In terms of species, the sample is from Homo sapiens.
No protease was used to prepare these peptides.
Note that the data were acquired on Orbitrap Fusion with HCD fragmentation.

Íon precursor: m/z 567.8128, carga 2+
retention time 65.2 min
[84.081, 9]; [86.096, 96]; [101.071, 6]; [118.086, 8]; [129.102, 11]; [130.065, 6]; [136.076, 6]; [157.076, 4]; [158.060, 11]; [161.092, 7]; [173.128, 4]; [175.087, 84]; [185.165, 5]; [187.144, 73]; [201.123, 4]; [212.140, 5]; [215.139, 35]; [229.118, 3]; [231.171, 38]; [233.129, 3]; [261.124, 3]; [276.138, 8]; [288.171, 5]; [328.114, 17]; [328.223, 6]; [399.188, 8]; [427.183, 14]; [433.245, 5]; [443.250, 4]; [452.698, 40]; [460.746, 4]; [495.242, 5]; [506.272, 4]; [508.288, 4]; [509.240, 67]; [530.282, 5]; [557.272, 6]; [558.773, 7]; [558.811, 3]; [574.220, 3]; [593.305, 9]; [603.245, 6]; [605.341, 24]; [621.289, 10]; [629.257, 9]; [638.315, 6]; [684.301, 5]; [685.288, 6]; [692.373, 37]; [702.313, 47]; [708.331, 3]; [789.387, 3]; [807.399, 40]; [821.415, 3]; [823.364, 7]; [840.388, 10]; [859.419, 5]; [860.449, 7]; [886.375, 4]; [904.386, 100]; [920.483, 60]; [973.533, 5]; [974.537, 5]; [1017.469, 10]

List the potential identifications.
TLLDSPYARV
Confidence: near certain, 99%

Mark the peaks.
[(86.096, "immonium L/I"), (118.086, "y1"), (136.076, "immonium Y"), (187.144, "a2"), (215.139, "b2"), (328.223, "b3"), (443.250, "b4"), (460.746, "y8 2+"), (508.288, "y4"), (530.282, "b5"), (558.811, "p-H2O 2+"), (605.341, "y5"), (692.373, "y6"), (789.387, "y7-H2O"), (807.399, "y7"), (920.483, "y8")]

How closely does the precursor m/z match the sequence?
By calculation the m/z is 567.8113, which means an error of +2.6 ppm.

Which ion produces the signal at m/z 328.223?
Identity of m/z 328.223: b3 - the first 3 residues (TLL), charge 1+.